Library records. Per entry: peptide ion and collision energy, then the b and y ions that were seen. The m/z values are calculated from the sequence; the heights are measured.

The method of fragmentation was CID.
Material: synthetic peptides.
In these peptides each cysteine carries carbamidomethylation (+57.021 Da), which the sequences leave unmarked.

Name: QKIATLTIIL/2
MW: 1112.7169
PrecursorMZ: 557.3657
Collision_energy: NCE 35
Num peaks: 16
245.186 11 y2
328.211 1 b6++
358.270 2 y3
370.245 2 b3
435.276 24 b8++
441.282 4 b4
459.318 6 y4
491.818 100 b9++
542.330 3 b5
572.402 1 y5
655.414 4 b6
673.449 2 y6
756.461 4 b7
857.571 1 y8
869.545 30 b8
982.630 11 b9

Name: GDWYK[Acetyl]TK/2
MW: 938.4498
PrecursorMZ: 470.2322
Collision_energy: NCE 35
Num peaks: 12
147.113 3 y1
173.056 7 b2
248.160 13 y2
359.135 14 b3
384.208 100 y5++
418.266 44 y3
441.721 6 y6++
522.198 8 b4
581.329 55 y4
692.304 10 b5
767.409 27 y5
793.352 7 b6

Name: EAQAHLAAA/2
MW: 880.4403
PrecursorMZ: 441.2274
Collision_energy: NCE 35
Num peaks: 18
161.092 60 y2
201.087 6 b2
232.129 3 y3
241.640 3 y5++
329.146 6 b3
341.188 9 y7++
345.213 14 y4
361.185 14 b7++
376.706 9 y8++
396.704 100 b8++
400.183 9 b4
482.272 11 y5
537.242 6 b5
553.309 23 y6
650.326 6 b6
681.368 9 y7
721.363 43 b7
792.400 11 b8

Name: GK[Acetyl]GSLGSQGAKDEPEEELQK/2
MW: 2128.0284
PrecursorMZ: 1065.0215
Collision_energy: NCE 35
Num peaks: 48
372.188 3 b4
388.255 12 y3
485.272 8 b5
507.272 2 b11++
517.298 14 y4
542.293 2 b6
622.804 2 y10++
629.325 4 b7
646.341 19 y5
658.322 2 y11++
677.833 2 b14++
686.833 1 y12++
742.355 2 b15++
757.384 8 b8
775.383 3 y6
794.378 7 y14++
806.876 3 b16++
814.405 7 b9
822.889 25 y15++
871.397 7 b17++
872.436 100 y7
879.431 19 y16++
885.442 7 b10
922.947 18 y17++
927.939 9 b18++
951.458 32 y18++
991.969 23 b19++
1001.479 63 y8
1013.537 16 b11
1036.511 5 y19++
1116.505 39 y9
1128.564 50 b12
1244.600 30 y10
1257.607 80 b13
1315.638 12 y11
1354.660 9 b14
1372.659 38 y12
1483.702 32 b15
1500.718 5 y13
1587.750 9 y14
1612.745 20 b16
1644.771 20 y15
1741.787 20 b17
1757.855 4 y16
1844.887 1 y17
1854.872 18 b18
1901.909 3 y18
1982.930 1 b19

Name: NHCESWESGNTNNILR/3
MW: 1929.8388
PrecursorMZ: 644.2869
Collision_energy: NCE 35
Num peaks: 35
252.109 5 b2
271.095 2 b4++
288.203 38 y2
365.714 4 y6++
401.287 16 y3
407.650 9 b6++
412.140 2 b3
422.735 14 y7++
451.246 39 y8++
472.172 50 b7++
494.762 30 y9++
515.330 46 y4
541.182 21 b4
544.199 30 b9++
559.283 14 y10++
601.220 59 b10++
628.214 25 b5
629.373 62 y5
652.323 20 y11++
695.839 5 y12++
708.765 12 b12++
730.421 25 y6
765.787 27 b13++
814.294 36 b6
822.329 77 b14++
840.376 7 y14++
844.464 27 y7
878.871 77 b15++
901.485 100 y8
943.336 59 b7
988.517 21 y9
1030.368 16 b8
1087.390 14 b9
1117.560 4 y10
1201.433 9 b10

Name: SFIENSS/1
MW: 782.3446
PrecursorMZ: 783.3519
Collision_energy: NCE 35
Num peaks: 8
235.108 3 b2
307.125 2 y3
348.192 10 b3
436.167 14 y4
477.234 23 b4
549.251 23 y5
591.277 46 b5
678.309 100 b6

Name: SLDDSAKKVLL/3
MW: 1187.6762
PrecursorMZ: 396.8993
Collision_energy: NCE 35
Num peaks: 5
201.123 7 b2
379.760 4 y7++
437.274 3 y8++
494.787 100 y9++
551.329 8 y10++

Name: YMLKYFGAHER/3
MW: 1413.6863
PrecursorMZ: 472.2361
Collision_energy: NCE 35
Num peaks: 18
175.119 1 y1
221.114 5 y3++
285.143 3 y5++
295.111 8 b2
304.162 3 y2
358.677 2 y6++
440.209 6 y7++
441.220 8 y3
504.257 16 y8++
512.258 2 y4
556.273 2 b9++
560.799 100 y9++
569.279 8 y5
620.795 2 b10++
626.319 25 y10++
716.347 5 y6
879.411 10 y7
974.480 1 b8

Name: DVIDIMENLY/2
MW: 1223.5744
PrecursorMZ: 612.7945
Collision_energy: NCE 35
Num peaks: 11
182.081 6 y1
409.208 23 y3
443.214 14 b4
538.251 6 y4
556.298 8 b5
669.291 2 y5
782.375 11 y6
816.381 22 b7
897.402 100 y7
1010.486 4 y8
1043.508 14 b9

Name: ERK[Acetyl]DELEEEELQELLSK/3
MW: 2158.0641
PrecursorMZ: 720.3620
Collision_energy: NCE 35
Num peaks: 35
234.145 11 y2
347.229 18 y3
407.209 2 b6++
415.753 2 y7++
456.257 1 b3
460.313 13 y4
471.730 5 b7++
480.274 1 y8++
536.251 6 b8++
544.795 3 y9++
571.283 6 b4
589.356 21 y5
600.773 15 b9++
609.317 4 y10++
665.294 30 b10++
673.838 3 y11++
700.326 21 b5
785.865 18 b12++
794.901 4 y13++
813.410 7 b6
830.498 14 y7
850.386 27 b13++
852.415 1 y14++
906.929 68 b14++
937.467 2 y15++
942.453 9 b7
959.541 11 y8
963.471 100 b15++
1006.987 36 b16++
1015.518 1 y16++
1071.495 5 b8
1088.583 5 y9
1200.538 3 b9
1217.626 3 y10
1329.580 1 b10

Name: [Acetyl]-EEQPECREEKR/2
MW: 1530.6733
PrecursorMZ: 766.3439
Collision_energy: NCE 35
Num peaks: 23
301.103 3 b2
303.214 67 y2
359.204 2 y5++
429.162 2 b3
432.257 15 y3
439.219 41 y6++
486.198 1 b7++
503.740 3 y7++
526.214 7 b4
552.267 21 y8++
561.299 13 y4
616.296 83 y9++
655.257 3 b5
679.288 2 b10++
680.817 100 y10++
717.400 4 y5
877.431 6 y6
971.389 8 b7
1100.431 20 b8
1103.526 4 y8
1229.474 91 b9
1231.585 3 y9
1357.569 77 b10

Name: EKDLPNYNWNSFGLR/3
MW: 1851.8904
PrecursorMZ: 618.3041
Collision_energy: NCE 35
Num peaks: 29
258.145 3 b2
288.203 1 y2
345.224 12 y3
347.188 3 y6++
430.711 6 b7++
440.227 12 y7++
486.256 16 b4
487.733 10 b8++
492.293 19 y4
497.249 7 y8++
579.325 43 y5
580.772 26 b9++
583.309 3 b5
635.802 3 y10++
637.794 10 b10++
681.310 10 b11++
684.328 100 y11++
693.368 38 y6
697.352 6 b6
740.870 3 y12++
754.844 4 b12++
783.355 3 b13++
798.384 3 y13++
839.897 4 b14++
860.415 6 b7
862.431 6 y14++
879.447 16 y7
974.458 6 b8
993.490 7 y8

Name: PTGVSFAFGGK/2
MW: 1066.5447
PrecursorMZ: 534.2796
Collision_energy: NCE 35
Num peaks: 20
199.108 17 b2
204.134 1 y2
256.129 8 b3
261.156 7 y3
355.198 21 b4
406.719 1 y8++
408.224 12 y4
442.230 14 b5
479.261 24 y5
485.753 5 y10++
589.298 4 b6
626.330 42 y6
660.335 3 b7
713.362 85 y7
807.404 5 b8
812.430 11 y8
864.425 1 b9
869.452 100 y9
921.446 1 b10
970.499 40 y10